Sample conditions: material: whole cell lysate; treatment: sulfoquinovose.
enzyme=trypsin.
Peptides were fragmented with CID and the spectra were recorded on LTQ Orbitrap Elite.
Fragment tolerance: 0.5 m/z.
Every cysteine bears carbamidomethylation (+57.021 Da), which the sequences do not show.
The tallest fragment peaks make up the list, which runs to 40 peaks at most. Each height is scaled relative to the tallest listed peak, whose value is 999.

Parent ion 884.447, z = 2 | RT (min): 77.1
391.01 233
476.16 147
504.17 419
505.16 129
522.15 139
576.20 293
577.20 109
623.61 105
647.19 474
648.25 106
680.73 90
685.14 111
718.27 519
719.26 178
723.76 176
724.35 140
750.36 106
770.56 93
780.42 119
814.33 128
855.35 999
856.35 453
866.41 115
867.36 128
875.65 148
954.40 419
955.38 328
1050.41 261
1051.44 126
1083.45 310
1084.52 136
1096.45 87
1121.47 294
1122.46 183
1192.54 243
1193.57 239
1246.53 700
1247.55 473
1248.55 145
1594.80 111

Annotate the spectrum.
391.01  b4-H2O
504.17  b5-H2O
522.15  b5
576.20  y4
577.20  y4 iso1
623.61  y10 2+
647.19  y5
648.25  y5 iso1
680.73  y11 2+
685.14  b6
718.27  y6
719.26  y6 iso1
723.76  y12 2+
780.42  y13 2+
814.33  b7
855.35  y7
856.35  y7 iso1
875.65  precursor-H2O 2+
954.40  y8
1050.41  b9
1051.44  b9 iso1
1083.45  y9
1084.52  y9 iso1
1121.47  b10
1122.46  b10 iso1
1192.54  b11
1246.53  y10
1247.55  y10 iso1

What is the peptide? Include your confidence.
1) [Gln->pyro-Glu]-QPISIYEVHAASWQR: high, 99%

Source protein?
1,4-alpha-glucan branching enzyme GlgB (glgB, A0A179BH64, Rhizobium leguminosarum), residues 255 to 269 (other genes whose proteins hold it: 1).

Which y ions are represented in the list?
y4, y5, y6, y7, y8, y9, y10, y11, y12 and y13.